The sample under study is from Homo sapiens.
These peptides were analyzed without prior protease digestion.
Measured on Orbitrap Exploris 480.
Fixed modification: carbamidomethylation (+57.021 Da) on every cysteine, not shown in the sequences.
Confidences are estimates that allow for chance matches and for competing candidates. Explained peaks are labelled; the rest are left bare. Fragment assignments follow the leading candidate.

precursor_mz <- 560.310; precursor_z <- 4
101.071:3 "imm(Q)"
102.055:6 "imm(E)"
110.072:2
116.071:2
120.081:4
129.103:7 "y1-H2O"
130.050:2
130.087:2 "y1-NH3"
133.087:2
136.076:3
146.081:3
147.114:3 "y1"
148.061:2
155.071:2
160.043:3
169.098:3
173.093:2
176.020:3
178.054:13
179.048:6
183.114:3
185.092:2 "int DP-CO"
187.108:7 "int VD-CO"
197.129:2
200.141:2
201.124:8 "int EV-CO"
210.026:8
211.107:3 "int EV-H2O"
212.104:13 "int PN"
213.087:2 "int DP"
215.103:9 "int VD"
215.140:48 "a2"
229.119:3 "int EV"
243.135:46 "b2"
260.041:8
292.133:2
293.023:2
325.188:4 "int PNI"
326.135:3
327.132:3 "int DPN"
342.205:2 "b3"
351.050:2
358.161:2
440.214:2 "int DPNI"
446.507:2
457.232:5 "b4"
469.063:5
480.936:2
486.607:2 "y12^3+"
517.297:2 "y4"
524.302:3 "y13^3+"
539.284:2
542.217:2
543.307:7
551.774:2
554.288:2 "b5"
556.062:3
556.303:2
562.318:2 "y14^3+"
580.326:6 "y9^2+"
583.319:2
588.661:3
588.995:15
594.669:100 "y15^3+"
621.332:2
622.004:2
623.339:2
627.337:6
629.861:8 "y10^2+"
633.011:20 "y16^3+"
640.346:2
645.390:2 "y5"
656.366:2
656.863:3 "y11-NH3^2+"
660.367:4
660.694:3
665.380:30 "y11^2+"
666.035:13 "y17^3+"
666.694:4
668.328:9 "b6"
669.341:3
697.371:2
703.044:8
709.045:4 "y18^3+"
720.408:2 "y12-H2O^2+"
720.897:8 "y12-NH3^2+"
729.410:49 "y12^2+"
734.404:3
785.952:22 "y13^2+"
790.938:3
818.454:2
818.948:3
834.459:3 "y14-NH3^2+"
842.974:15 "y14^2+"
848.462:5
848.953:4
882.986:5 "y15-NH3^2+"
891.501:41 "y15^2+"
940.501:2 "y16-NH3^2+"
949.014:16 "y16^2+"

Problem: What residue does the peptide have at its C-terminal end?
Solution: Lysine, i.e. K.

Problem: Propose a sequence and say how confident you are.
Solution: LEVDPNIQAVRTQEKEQIK (prob. 99%)